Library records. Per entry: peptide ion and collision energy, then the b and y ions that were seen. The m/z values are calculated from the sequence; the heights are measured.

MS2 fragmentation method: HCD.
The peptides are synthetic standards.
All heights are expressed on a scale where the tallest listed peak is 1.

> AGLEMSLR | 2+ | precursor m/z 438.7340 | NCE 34
(129.066;0.03) (b2)|(175.119;1.00) (y1)|(242.150;0.04) (b3)|(253.641;0.01) (y4++)|(288.203;0.45) (y2)
(375.235;0.06) (y3)|(502.233;0.02) (b5)|(506.276;0.12) (y4)|(589.265;0.02) (b6)

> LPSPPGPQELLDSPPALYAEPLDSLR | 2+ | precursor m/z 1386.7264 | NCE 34
(175.119;0.19) (y1)|(211.144;0.11) (b2)|(288.203;0.07) (y2)|(298.176;0.07) (b3)|(375.235;0.60) (y3)
(395.229;0.11) (b4)|(490.262;0.06) (y4)|(492.282;0.02) (b5)|(549.303;0.06) (b6)|(700.399;0.72) (y6)
(721.388;0.06) (y13++)|(774.414;0.03) (b8)|(822.417;0.02) (y15++)|(829.441;0.14) (y7)|(900.479;0.19) (y8)
(903.457;0.08) (b9)|(1016.541;0.10) (b10)|(1063.542;0.24) (y9)|(1129.625;0.05) (b11)|(1176.626;0.10) (y10)
(1189.616;0.07) (y22++)|(1238.142;1.00) (y23++)|(1244.652;0.10) (b12)|(1247.663;0.06) (y11)|(1331.684;0.09) (b13)
(1344.716;0.21) (y12)|(1441.769;0.71) (y13)|(1528.801;0.67) (y14)|(1643.828;0.24) (y15)|(1756.912;0.13) (y16)
(1869.996;0.07) (y17)|(1999.038;0.04) (y18)

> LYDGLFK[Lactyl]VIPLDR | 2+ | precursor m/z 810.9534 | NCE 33
(175.119;0.55) (y1)|(277.155;0.12) (b2)|(290.146;0.04) (y2)|(392.182;0.06) (b3)|(403.230;0.04) (y3)
(449.203;0.17) (b4)|(500.283;1.00) (y4)|(562.287;0.03) (b5)|(613.367;0.46) (y5)|(615.366;0.02) (y10++)
(709.356;0.03) (b6)|(712.435;0.51) (y6)|(909.472;0.03) (b7)|(912.551;0.57) (y7)|(1059.620;0.83) (y8)
(1172.704;0.09) (y9)|(1229.725;0.24) (y10)|(1344.752;0.37) (y11)|(1507.816;0.03) (y12)

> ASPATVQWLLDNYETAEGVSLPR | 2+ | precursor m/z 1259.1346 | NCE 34
(159.076;0.43) (b2)|(175.119;1.00) (y1)|(256.129;0.13) (b3)|(272.172;0.34) (y2)|(472.288;0.27) (y4)
(628.378;0.41) (y6)|(1058.548;0.20) (y10)|(1335.654;0.36) (y12)|(1450.681;0.20) (y13)|(1563.765;0.34) (y14)

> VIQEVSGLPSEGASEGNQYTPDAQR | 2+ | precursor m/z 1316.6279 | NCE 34
(175.119;0.14) (y1)|(213.160;0.13) (b2)|(303.178;0.05) (y2)|(341.218;0.26) (b3)|(374.215;0.68) (y3)
(470.261;0.46) (b4)|(569.329;0.08) (b5)|(586.294;0.72) (y5)|(687.342;0.29) (y6)|(713.383;0.14) (b7)
(826.467;0.09) (b8)|(850.405;0.14) (y7)|(978.464;0.10) (y8)|(1092.507;0.09) (y9)|(1149.528;0.30) (y10)
(1278.571;0.08) (y11)|(1365.603;0.15) (y12)|(1436.640;0.05) (y13)|(1493.661;0.25) (y14)|(1806.789;1.00) (y17)
(1976.894;0.05) (y19)

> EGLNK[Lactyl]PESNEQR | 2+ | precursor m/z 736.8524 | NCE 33
(175.119;0.09) (y1)|(187.071;0.05) (b2)|(300.155;0.02) (b3)|(303.178;0.07) (y2)|(414.198;0.03) (b4)
(430.199;0.02) (y7++)|(432.220;0.02) (y3)|(530.257;0.03) (y8++)|(546.263;0.02) (y4)|(587.278;0.01) (y9++)
(614.314;0.04) (b5)|(633.295;0.10) (y5)|(762.338;0.05) (y6)|(859.390;1.00) (y7)|(1059.506;0.08) (y8)
(1173.549;0.07) (y9)

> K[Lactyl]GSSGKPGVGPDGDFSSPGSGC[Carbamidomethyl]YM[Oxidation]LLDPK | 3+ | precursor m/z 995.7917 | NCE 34
(147.113;0.19) (y1)|(244.166;0.41) (y2)|(258.145;0.27) (b2)|(359.193;0.46) (y3)|(472.277;0.78) (y4)
(489.230;0.08) (b5)|(1185.025;0.18) (y23++)|(1256.565;1.00) (y11)|(1311.618;0.10) (b14)|(1353.618;0.17) (y12)
(1420.131;0.11) (b28++)

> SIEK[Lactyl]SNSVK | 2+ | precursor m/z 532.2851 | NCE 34
(147.113;0.11) (y1)|(201.123;0.27) (b2)|(246.181;0.05) (y2)|(330.166;0.09) (b3)|(333.213;0.10) (y3)
(367.706;0.02) (y6++)|(432.227;0.02) (y7++)|(447.256;0.10) (y4)|(488.769;0.02) (y8++)|(530.282;0.01) (b4)
(534.288;0.43) (y5)|(734.404;0.35) (y6)|(818.389;0.01) (b7)|(863.447;1.00) (y7)|(976.531;0.01) (y8)

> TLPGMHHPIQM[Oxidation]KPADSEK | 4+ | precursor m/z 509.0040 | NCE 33
(147.113;0.23) (y1)|(215.139;0.39) (b2)|(275.129;0.12) (y5++)|(323.656;0.17) (y6++)|(363.187;0.36) (y3)
(420.548;0.13) (y11+++)|(478.214;0.08) (y4)|(549.251;0.13) (y5)|(574.608;0.13) (y15+++)|(606.959;0.84) (y16+++)
(630.319;0.38) (y11++)|(646.304;1.00) (y6)|(698.848;0.17) (y12++)|(767.378;0.09) (y13++)|(774.399;0.11) (y7)
(861.409;0.15) (y15++)|(921.435;0.09) (y8)|(1049.493;0.10) (y9)|(1259.630;0.08) (y11)

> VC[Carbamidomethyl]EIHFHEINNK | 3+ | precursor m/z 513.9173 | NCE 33
(147.113;0.23) (y1)|(260.106;0.36) (b2)|(261.156;0.48) (y2)|(375.199;0.51) (y3)|(377.696;0.12) (y6++)
(389.149;0.13) (b3)|(451.230;0.12) (y7++)|(462.213;0.03) (b7++)|(488.283;0.41) (y4)|(502.233;0.13) (b4)
(519.759;0.67) (y8++)|(526.735;0.06) (b8++)|(576.301;0.18) (y9++)|(617.325;0.35) (y5)|(639.292;0.07) (b5)
(640.298;0.04) (b10++)|(640.823;0.28) (y10++)|(697.320;0.06) (b11++)|(720.838;1.00) (y11++)|(754.384;0.67) (y6)
(901.453;0.67) (y7)|(923.419;0.03) (b7)|(1038.512;0.37) (y8)|(1151.596;0.06) (y9)